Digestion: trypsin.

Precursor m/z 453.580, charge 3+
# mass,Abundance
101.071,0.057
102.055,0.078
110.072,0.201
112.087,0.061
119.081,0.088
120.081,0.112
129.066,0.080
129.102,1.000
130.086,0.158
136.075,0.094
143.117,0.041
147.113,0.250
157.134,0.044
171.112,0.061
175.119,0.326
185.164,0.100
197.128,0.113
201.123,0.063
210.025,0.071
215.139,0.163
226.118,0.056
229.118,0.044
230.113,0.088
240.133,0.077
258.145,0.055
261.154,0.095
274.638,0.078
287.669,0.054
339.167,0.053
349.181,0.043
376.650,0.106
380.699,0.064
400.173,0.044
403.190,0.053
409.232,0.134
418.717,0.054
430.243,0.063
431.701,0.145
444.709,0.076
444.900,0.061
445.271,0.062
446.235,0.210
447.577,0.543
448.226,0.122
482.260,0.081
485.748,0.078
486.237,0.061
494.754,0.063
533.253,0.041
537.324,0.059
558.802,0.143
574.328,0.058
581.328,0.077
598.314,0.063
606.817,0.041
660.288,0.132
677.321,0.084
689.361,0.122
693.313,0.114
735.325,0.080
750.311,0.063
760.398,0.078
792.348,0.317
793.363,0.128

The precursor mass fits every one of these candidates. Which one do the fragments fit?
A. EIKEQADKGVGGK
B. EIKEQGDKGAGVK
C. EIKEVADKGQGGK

C, namely EIKEVADKGQGGK. Matched ions (b and y): 6 for A, 5 for B and 12 for C.

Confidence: firm, 99%
Ion assignments: 101.07 is Q immonium, 102.06 is a1+, 129.10 is y1-H2O+, 130.09 is y1-NH3+, 147.11 is y1+, 215.14 is a2+, 261.15 is y3+, 287.67 is y6++, 380.70 is y8++, 430.24 is y9++, 446.24 is y5+, 447.58 is precursor-H2O+++, 482.26 is b4-H2O+, 485.75 is y10-H2O++, 486.24 is y10-NH3++, 494.75 is y10++, 558.80 is y11++, 574.33 is y6+, 581.33 is b5-H2O+, 606.82 is b12++, 689.36 is y7+, 760.40 is y8+